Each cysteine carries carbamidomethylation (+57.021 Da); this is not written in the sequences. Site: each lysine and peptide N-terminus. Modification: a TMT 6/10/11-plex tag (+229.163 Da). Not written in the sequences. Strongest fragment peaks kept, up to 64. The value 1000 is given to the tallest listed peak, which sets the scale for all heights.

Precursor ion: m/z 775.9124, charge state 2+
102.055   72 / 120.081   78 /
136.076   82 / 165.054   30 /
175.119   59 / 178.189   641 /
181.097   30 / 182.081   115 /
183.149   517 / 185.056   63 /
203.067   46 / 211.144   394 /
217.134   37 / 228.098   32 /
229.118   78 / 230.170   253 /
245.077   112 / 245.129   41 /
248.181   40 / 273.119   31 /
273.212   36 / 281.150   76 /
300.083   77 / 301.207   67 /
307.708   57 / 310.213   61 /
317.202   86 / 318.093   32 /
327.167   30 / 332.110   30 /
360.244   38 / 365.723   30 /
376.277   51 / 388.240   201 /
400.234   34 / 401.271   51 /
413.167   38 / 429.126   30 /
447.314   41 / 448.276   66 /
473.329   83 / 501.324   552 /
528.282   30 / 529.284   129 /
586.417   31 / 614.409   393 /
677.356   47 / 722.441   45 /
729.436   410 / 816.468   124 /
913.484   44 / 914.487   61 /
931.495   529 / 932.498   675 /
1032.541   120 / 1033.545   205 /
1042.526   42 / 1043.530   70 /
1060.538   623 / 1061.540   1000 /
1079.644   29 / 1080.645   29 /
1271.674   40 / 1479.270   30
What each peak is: 182.081 y1 +Y; 281.150 y2 +V; 317.202 b1 +S; 388.240 b2 +A; 501.324 b3 +L; 614.409 b4 +L; 729.436 b5 +D; 816.468 b6 +S; 931.495 b7 +D; 1060.538 b8 +E; 913.484 b7-H2O; 1042.526 b8-H2O; 360.244 a2; 473.329 a3; 586.417 a4; 1032.541 a8; 300.083 int(DSD-H2O); 310.213 int(PLV); 318.093 int(DSD); 332.110 int(SDE); 102.055 immonium E; 136.076 immonium Y; 230.170 cleaved tag
Leading candidate: SALLDSDEPLVY
ID confidence: confident
Modified residues: only the fixed ones
Theoretical neutral mass: 1549.8078 Da
Mass error: +1.5 ppm
Cleavages seen: 10 of 11
Species: Homo sapiens
Specificity: one end was not made by the enzyme
Order not shown by the fragments: P9-L10

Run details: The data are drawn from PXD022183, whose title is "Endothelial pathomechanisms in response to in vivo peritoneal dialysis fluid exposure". The material is from Homo sapiens. Cleaved with trypsin. Instrument: Q Exactive (fragmentation by HCD).